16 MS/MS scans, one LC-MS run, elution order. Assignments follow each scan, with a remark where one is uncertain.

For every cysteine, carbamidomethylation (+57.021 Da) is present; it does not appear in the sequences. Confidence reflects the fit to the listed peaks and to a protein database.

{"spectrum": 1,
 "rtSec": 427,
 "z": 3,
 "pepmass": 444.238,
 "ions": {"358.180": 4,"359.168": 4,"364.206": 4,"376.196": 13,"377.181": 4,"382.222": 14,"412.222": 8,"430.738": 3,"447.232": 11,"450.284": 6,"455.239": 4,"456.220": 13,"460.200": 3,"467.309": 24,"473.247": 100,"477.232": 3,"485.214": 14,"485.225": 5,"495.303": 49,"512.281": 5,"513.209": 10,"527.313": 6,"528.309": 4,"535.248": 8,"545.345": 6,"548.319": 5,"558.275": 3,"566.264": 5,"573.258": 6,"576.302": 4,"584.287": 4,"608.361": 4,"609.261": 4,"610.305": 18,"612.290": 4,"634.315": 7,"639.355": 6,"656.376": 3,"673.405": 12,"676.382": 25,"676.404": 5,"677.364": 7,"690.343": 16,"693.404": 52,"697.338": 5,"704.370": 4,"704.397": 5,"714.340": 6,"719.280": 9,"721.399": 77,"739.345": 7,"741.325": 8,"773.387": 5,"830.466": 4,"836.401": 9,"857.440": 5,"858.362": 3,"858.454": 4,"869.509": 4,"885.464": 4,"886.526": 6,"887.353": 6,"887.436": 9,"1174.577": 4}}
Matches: {"RPQLPEHPSNR": "near certain"}
Modified residues: none | Formula: C56H91N21O17 | Theoretical neutral mass: 1329.6902 Da | Explained intensity: 58% | Bonds covered: 7 of 10 | Precursor neutral mass: 1329.692 Da
Peak identities: 358.18 y3-H2O, 359.17 y3-NH3, 364.21 b3-H2O, 376.20 y3, 382.22 b3, 455.24 y4-H2O, 456.22 y4-NH3, 467.31 a4, 473.25 y4, 495.30 b4, 610.31 y5, 693.40 a6, 704.37 b6-NH3, 721.40 b6, 739.35 y6, 830.47 a7, 836.40 y7, 858.45 b7, 1174.58 y10

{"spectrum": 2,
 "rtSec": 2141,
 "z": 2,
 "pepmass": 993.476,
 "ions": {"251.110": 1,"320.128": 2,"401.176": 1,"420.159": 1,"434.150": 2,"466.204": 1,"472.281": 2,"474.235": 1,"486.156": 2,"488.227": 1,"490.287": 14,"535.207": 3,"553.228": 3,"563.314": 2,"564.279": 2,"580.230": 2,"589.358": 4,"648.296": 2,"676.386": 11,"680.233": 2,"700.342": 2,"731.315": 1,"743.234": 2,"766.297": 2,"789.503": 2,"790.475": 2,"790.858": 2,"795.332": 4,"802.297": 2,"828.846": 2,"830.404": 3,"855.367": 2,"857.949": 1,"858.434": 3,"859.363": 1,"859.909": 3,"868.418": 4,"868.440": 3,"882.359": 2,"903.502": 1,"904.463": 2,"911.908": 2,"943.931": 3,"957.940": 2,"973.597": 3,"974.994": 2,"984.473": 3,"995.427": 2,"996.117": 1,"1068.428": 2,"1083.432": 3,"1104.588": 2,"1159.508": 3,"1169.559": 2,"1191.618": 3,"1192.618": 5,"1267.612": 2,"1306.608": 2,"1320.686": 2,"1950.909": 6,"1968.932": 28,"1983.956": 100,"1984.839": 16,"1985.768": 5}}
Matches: {"SYSQSNQSNSNLSVTELK": "very likely"}
Modified residues: none | Formula: C81H132N24O34 | Theoretical neutral mass: 1984.9338 Da | Explained intensity: 21% | Bonds covered: 8 of 17 | Precursor neutral mass: 1984.937 Da
Peak identities: 320.13 b3-H2O, 472.28 y4-H2O, 490.29 y4, 535.21 b5-H2O, 553.23 b5, 589.36 y5, 676.39 y6, 795.33 b7, 859.91 y16-NH3++, 868.42 y16++, 882.36 b8, 903.50 y8, 984.47 precursor-H2O++, 1083.43 b10, 1104.59 y10, 1191.62 y11

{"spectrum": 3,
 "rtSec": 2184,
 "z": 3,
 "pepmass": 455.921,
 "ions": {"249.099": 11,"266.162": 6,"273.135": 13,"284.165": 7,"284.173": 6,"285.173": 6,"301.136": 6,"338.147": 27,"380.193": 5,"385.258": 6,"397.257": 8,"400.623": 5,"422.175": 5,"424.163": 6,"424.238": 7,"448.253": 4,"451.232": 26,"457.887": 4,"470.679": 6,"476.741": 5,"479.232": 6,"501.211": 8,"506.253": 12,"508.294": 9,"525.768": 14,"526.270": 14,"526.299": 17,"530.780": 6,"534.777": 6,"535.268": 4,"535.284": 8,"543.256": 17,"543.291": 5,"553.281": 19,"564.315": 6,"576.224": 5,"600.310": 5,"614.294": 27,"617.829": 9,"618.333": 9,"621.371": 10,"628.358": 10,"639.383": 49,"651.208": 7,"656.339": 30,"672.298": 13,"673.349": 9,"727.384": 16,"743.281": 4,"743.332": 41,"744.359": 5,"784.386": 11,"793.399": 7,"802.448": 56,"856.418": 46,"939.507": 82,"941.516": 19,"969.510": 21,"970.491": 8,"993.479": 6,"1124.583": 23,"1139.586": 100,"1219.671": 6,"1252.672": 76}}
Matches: {"LLAEHYLELHK": "near certain"}
Modified residues: none | Formula: C64H100N16O17 | Theoretical neutral mass: 1364.7452 Da | Explained intensity: 60% | Bonds covered: 9 of 10 | Precursor neutral mass: 1364.741 Da
Peak identities: 266.16 y2-H2O, 284.17 y2, 338.15 AEH internal, 380.19 ELH internal, 397.26 y3, 451.23 LAEH internal, 501.21 AEHY internal, 508.29 y4-H2O, 525.77 y8-H2O++, 526.27 y8-NH3++, 526.30 y4, 534.78 y8++, 543.26 EHYL internal, 564.32 b5, 617.83 y10-H2O++, 618.33 y10-NH3++, 621.37 y5-H2O, 639.38 y5, 727.38 b6, 802.45 y6, 939.51 y7, 941.52 a8, 969.51 b8, 1139.59 y9, 1252.67 y10

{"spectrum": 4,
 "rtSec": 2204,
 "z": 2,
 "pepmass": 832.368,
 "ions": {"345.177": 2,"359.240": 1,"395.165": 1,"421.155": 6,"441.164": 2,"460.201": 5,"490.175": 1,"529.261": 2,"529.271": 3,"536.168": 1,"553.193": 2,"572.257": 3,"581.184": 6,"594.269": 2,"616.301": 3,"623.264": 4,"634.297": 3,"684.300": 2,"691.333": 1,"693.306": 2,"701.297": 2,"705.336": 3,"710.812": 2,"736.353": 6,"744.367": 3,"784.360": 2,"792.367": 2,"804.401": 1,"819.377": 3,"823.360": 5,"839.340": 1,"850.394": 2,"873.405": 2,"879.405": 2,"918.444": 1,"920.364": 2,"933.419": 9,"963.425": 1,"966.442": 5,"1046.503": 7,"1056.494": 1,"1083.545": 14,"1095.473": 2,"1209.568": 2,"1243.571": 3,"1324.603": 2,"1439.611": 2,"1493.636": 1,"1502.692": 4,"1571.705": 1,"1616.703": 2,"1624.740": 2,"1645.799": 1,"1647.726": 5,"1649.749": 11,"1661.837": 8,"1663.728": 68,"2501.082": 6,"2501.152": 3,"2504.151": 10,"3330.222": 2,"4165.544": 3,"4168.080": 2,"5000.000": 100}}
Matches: {"CPYCPLEQSPADAR": "very likely"}
Modified residues: only the fixed ones | Formula: C69H106N20O24S2 | Theoretical neutral mass: 1662.7130 Da | Explained intensity: 32% | Bonds covered: 6 of 13 | Precursor neutral mass: 1662.721 Da
Peak identities: 421.16 b3, 529.27 y5, 553.19 a4, 581.18 b4, 616.30 y6, 744.37 y7, 823.36 precursor-H2O++, 873.41 y8, 920.36 b7, 1083.55 y10, 1243.57 y11, 1663.73 precursor

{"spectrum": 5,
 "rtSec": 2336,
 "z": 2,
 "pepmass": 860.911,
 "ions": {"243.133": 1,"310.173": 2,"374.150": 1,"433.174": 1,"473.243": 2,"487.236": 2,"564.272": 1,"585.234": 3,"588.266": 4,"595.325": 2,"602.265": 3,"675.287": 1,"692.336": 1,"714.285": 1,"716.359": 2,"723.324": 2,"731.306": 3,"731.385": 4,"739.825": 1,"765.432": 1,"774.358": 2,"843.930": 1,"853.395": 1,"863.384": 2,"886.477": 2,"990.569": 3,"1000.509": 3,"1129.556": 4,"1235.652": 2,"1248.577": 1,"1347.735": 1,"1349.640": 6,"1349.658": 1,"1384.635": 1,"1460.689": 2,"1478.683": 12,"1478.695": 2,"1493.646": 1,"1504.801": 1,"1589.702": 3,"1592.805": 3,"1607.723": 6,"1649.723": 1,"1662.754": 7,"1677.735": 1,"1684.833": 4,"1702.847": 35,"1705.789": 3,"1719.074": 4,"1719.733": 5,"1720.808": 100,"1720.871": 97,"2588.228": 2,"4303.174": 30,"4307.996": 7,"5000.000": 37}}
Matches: {"IEEGYENGLKDYYK": "very likely"}
Modified residues: none | Formula: C78H113N17O27 | Theoretical neutral mass: 1719.7992 Da | Explained intensity: 34% | Bonds covered: 10 of 13 | Precursor neutral mass: 1719.807 Da
Peak identities: 243.13 b2, 310.17 y2, 473.24 y3, 588.27 y4, 716.36 y5, 886.48 y7, 1000.51 y8, 1129.56 y9, 1248.58 b11, 1349.64 y11, 1460.69 y12-H2O, 1478.68 y12, 1589.70 y13-H2O, 1607.72 y13, 1720.81 precursor
Looks chimeric with: QMNLDEKPAVYSVAR, 2+, precursor 860.94. Ions: 374.15 b3, 487.24 b4, 595.33 y5, 602.27 b5, 731.31 b6, 990.57 y9, 1347.74 y12, 1592.81 y14

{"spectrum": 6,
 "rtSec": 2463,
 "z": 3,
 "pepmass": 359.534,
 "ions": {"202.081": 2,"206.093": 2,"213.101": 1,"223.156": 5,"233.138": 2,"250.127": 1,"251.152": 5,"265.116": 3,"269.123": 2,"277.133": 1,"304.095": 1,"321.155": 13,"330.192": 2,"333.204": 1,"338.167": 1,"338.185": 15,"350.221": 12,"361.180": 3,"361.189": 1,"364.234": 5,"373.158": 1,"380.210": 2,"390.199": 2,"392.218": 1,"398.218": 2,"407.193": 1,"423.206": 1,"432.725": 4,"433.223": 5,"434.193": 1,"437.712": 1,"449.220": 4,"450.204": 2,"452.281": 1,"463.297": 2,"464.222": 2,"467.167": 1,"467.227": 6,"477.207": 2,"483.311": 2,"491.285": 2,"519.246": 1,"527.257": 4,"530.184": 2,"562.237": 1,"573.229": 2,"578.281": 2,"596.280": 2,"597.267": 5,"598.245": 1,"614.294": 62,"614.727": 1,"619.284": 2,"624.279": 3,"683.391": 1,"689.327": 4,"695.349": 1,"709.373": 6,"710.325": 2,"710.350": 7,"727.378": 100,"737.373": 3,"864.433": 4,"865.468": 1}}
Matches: {"VIHLFEYR": "near certain"}
Modified residues: none | Formula: C52H77N13O12 | Theoretical neutral mass: 1075.5815 Da | Explained intensity: 76% | Bonds covered: 5 of 7 | Precursor neutral mass: 1075.580 Da
Peak identities: 223.16 IH-CO internal, 251.15 IH internal, 321.16 y2-NH3, 338.19 y2, 350.22 b3, 364.23 IHL internal, 398.22 HLF internal, 432.73 y6++, 449.22 y3-H2O, 450.20 y3-NH3, 463.30 b4, 467.23 y3, 596.28 y4-H2O, 597.27 y4-NH3, 614.29 y4, 709.37 y5-H2O, 710.35 y5-NH3, 727.38 y5, 864.43 y6

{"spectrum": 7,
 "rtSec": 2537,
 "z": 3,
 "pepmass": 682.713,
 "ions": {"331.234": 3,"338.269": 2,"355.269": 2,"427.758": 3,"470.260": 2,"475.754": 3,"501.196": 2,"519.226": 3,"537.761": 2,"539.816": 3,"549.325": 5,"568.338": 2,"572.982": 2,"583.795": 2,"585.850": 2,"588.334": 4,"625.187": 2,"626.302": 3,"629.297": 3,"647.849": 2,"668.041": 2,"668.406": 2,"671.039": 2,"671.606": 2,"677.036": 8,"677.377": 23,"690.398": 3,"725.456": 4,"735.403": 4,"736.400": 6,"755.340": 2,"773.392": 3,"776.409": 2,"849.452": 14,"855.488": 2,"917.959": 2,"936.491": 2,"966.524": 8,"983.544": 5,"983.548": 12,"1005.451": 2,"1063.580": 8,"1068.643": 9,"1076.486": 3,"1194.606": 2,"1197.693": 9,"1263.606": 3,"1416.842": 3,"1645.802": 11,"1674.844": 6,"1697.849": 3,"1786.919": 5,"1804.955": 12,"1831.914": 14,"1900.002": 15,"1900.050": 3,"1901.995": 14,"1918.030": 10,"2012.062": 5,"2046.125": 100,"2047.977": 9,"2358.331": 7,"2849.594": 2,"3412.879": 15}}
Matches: {"KIIKDQQEITNFQELAK": "near certain"}
Modified residues: none | Formula: C91H152N24O29 | Theoretical neutral mass: 2045.1157 Da | Explained intensity: 55% | Bonds covered: 11 of 16 | Precursor neutral mass: 2045.117 Da
Peak identities: 331.23 y3, 355.27 b3, 427.76 b7++, 475.75 y8++, 501.20 DQQE internal, 539.82 b9-H2O++, 588.33 y5, 647.85 b11-NH3++, 677.04 precursor-NH3+++, 735.40 y6, 773.39 y13-H2O++, 849.45 y7, 966.52 b8-NH3, 983.55 b8, 1063.58 y9, 1197.69 b10, 1674.84 y14-NH3, 1786.92 y15-H2O, 1804.96 y15, 1900.00 b16, 1918.03 y16, 2046.13 precursor

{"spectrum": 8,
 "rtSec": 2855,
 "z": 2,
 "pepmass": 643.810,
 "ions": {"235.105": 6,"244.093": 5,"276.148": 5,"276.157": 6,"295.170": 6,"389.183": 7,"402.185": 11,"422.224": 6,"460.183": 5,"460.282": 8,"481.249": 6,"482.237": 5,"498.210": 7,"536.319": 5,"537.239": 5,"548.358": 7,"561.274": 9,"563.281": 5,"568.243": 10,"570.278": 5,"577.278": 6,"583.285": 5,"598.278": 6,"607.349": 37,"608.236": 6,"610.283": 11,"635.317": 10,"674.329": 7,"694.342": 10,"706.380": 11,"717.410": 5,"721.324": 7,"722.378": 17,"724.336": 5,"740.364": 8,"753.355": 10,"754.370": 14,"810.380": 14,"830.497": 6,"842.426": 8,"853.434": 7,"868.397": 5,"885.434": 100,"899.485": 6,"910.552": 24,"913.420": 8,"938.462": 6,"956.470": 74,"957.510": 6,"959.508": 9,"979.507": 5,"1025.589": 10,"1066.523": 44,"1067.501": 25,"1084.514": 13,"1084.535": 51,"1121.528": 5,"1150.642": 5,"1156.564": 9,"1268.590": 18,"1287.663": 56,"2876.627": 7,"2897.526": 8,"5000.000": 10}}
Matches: {"MAQAYDFALEK": "near certain"}
Modified residues: none | Formula: C58H87N13O18S | Theoretical neutral mass: 1285.6013 Da | Explained intensity: 46% | Bonds covered: 7 of 10 | Precursor neutral mass: 1285.605 Da
Peak identities: 276.16 y2, 295.17 y5-H2O++, 402.19 b4, 460.28 y4, 607.35 y5, 722.38 y6, 868.40 y7-NH3, 885.43 y7, 938.46 y8-H2O, 956.47 y8, 1066.52 y9-H2O, 1067.50 y9-NH3, 1084.54 y9

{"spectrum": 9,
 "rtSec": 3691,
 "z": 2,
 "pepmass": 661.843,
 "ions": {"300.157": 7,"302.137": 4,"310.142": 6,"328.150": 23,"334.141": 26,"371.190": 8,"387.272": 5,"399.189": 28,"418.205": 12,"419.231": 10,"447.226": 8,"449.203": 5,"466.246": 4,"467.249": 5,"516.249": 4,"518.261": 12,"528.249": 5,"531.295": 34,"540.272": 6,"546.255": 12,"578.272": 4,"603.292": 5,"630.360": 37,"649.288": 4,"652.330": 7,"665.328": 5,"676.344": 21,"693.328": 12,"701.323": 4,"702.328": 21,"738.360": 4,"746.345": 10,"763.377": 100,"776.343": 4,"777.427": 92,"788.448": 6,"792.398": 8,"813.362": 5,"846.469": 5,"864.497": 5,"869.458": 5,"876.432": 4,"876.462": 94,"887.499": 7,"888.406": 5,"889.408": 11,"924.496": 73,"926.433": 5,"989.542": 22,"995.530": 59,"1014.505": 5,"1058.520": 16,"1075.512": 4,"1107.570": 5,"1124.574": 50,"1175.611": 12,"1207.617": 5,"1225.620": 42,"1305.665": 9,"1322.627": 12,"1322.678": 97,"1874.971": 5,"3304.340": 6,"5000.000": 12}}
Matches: {"FGEILSCEIVR": "likely", "FGEIISCEIVR": "long shot"}
Precursor neutral mass: 1321.671 Da
Peak identities under the best match: 300.16 GEI internal, 334.14 b3, 387.27 y3, 419.23 a4, 447.23 b4, 676.34 y5, 746.35 y6-NH3, 763.38 y6, 876.46 y7, 989.54 y8, 1175.61 y10, 1322.68 precursor
Looks chimeric with: PTEAFFVLQDR, 2+, precursor 661.84. Ions: 328.15 b3, 399.19 b4, 418.21 y3, 546.26 b5, 630.36 y5, 693.33 b6, 777.43 y6, 792.40 b7, 924.50 y7, 995.53 y8, 1124.57 y9, 1225.62 y10

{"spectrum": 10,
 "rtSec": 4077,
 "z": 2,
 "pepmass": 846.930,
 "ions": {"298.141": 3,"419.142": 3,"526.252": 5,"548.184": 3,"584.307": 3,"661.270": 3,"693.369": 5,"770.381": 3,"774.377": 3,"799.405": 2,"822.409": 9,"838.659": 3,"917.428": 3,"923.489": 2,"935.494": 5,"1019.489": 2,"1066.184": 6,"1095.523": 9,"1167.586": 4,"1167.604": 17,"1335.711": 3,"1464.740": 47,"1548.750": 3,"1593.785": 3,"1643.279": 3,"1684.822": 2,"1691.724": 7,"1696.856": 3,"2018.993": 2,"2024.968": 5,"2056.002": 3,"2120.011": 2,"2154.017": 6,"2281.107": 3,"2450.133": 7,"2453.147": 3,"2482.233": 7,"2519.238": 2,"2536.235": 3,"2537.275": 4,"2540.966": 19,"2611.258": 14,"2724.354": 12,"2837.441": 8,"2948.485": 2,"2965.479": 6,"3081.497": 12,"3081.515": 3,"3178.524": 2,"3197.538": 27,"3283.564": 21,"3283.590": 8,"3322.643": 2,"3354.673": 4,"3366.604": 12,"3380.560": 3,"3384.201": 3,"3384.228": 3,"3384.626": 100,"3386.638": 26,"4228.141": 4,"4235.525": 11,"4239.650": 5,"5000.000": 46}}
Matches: {"VEPAEPFGAEALTFSK": "very likely"}
Modified residues: none | Formula: C78H117N17O25 | Theoretical neutral mass: 1691.8407 Da | Explained intensity: 14% | Bonds covered: 4 of 15 | Precursor neutral mass: 1691.845 Da
Peak identities: 526.25 b5, 584.31 y11++, 770.38 b7, 923.49 y9, 1167.60 y11, 1464.74 y14, 1593.79 y15

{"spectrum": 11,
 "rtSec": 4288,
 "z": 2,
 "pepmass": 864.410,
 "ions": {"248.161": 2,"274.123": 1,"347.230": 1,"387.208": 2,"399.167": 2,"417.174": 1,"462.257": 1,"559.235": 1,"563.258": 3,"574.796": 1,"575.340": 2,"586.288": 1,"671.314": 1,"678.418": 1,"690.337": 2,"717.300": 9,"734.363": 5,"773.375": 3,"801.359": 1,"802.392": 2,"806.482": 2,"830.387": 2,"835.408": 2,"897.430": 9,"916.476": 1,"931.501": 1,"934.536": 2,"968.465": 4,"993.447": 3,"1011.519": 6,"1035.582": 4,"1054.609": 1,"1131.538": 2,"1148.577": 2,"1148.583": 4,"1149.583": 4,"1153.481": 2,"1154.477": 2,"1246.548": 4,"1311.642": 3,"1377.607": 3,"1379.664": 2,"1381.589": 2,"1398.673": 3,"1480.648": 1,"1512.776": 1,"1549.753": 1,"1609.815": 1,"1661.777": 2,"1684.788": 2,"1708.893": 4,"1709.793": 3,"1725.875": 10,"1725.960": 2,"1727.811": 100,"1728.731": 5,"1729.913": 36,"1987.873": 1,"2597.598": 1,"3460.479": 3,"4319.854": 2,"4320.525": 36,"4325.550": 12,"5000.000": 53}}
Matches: {"(-17.03)-QAFSYHIYCIDVTK": "very likely"}
Modified residues: cyclisation to pyroglutamate on the N-terminus | Formula: C80H114N18O23S | Theoretical neutral mass: 1726.8025 Da | Explained intensity: 38% | Bonds covered: 11 of 13 | Precursor neutral mass: 1726.805 Da
Peak identities: 248.16 y2, 347.23 y3, 399.17 b4-H2O, 417.17 b4, 462.26 y4, 574.80 y9++, 575.34 y5, 717.30 b6, 773.38 y12++, 802.39 a7, 830.39 b7, 993.45 b8, 1011.52 y8, 1148.58 y9, 1153.48 b9, 1154.48 b9 M+1, 1311.64 y10, 1381.59 b11, 1398.67 y11, 1480.65 b12, 1727.81 precursor

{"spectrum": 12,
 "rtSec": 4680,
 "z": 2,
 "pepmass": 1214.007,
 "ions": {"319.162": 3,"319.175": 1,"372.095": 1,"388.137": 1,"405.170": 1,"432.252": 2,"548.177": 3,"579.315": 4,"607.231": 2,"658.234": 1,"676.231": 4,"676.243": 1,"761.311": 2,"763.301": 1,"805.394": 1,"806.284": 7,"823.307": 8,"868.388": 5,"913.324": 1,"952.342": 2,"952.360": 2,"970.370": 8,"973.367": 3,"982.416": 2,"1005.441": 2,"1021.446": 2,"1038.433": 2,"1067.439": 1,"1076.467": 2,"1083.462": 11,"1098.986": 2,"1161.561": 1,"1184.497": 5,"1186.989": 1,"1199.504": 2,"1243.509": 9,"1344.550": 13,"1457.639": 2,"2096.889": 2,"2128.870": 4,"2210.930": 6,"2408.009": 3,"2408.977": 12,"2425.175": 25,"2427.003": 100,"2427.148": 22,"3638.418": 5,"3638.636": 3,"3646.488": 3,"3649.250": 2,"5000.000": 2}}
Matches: {"DTNGCQFFITCTNCEFLDGK": "near certain"}
Modified residues: only the fixed ones | Formula: C102H151N27O36S3 | Theoretical neutral mass: 2425.9977 Da | Explained intensity: 63% | Bonds covered: 14 of 19 | Precursor neutral mass: 2425.999 Da
Peak identities: 319.16 y3, 432.25 y4, 548.18 b5, 579.32 y5, 658.23 b6-H2O, 676.23 b6, 806.28 b7-NH3, 823.31 b7, 868.39 y7, 952.36 b8-H2O, 970.37 b8, 982.42 y8, 1083.46 b9, 1184.50 b10, 1243.51 y10, 1344.55 b11, 1457.64 y12, 2096.89 y17, 2210.93 y18, 2427.00 precursor

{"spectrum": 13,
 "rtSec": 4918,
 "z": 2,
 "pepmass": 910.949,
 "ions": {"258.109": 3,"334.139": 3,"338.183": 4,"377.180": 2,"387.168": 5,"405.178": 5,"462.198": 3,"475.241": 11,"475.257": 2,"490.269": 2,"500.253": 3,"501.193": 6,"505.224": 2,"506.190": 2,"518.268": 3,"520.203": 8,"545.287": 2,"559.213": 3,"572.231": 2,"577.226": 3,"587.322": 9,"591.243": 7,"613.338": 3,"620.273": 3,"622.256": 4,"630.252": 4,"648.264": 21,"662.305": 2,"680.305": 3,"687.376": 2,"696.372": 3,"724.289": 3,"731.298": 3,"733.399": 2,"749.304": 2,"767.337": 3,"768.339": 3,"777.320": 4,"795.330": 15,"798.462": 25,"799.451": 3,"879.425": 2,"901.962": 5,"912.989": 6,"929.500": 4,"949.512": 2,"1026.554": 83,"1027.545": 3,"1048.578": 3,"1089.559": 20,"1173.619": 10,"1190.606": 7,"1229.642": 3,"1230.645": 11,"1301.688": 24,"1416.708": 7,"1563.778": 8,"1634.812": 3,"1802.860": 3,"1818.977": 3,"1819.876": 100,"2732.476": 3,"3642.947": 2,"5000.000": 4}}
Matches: {"QEFADRLVLTDDENR": "very likely"}
Modified residues: none | Formula: C76H121N23O29 | Theoretical neutral mass: 1819.8701 Da | Explained intensity: 19% | Bonds covered: 5 of 14 | Precursor neutral mass: 1819.883 Da
Peak identities: 258.11 b2, 377.18 a3, 387.17 b3-H2O, 405.18 b3, 587.32 b10++, 591.24 b5, 630.25 y5-H2O, 648.26 y5, 731.30 y6-H2O, 749.30 y6, 1173.62 b10, 1230.65 y10, 1416.71 y12, 1563.78 y13

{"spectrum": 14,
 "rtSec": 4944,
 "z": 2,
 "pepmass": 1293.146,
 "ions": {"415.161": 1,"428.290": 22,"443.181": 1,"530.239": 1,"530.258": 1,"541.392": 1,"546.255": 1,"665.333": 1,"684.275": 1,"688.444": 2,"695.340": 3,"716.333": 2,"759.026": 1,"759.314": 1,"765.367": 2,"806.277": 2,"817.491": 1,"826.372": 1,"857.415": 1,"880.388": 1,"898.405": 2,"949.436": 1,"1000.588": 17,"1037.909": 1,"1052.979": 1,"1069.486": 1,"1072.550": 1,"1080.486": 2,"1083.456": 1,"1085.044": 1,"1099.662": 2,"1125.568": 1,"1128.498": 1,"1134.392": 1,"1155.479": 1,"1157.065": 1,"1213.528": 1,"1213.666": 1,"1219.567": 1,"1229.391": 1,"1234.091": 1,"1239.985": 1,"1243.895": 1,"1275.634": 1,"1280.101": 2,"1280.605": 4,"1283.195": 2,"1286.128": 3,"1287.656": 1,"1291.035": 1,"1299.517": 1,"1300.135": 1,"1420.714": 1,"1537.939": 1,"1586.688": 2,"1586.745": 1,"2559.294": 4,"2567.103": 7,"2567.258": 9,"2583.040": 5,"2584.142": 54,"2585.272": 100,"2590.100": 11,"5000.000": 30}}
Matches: {"FATVEFSDETSGTNVPSQFIPAIK": "toss-up"}
Precursor neutral mass: 2584.277 Da
Peak identities: 428.29 y4, 688.44 y6, 695.34 b6, 1000.59 y9, 1099.66 y10

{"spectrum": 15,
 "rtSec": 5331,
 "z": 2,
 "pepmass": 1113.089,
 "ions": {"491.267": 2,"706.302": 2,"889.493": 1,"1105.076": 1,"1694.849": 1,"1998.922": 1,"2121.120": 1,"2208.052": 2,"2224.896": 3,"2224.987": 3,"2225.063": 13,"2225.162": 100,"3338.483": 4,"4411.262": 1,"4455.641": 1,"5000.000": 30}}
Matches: {"LGPNSGLHIIIFDEIDAICK": "toss-up"}
Precursor neutral mass: 2224.163 Da
Peak identities: 491.27 y4, 889.49 b9, 2225.16 precursor

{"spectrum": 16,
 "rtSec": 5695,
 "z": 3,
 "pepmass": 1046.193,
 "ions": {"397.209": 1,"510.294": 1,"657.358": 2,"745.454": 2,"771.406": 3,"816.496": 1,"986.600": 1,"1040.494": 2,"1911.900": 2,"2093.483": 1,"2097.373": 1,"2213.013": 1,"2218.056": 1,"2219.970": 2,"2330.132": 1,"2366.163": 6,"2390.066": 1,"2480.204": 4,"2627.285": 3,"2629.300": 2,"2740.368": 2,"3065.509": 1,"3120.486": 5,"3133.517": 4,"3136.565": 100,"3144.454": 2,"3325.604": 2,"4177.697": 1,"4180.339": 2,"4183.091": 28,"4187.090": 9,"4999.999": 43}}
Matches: {"APEVLFNPELIGEECEGIHEILSGSIQR": "toss-up"}
Precursor neutral mass: 3135.557 Da
Peak identities: 397.21 b4, 510.29 b5, 657.36 b6, 771.41 b7, 2366.16 y21, 2480.20 y22, 2627.29 y23, 2740.37 y24, 3065.51 y27, 3136.57 precursor

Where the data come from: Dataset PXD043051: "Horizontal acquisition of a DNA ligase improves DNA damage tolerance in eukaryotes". Sample organism: Adineta vaga. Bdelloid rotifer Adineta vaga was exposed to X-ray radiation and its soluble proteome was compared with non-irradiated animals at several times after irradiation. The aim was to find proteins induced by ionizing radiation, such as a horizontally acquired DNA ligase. The digest was prepared with trypsin. Measured on timsTOF Pro.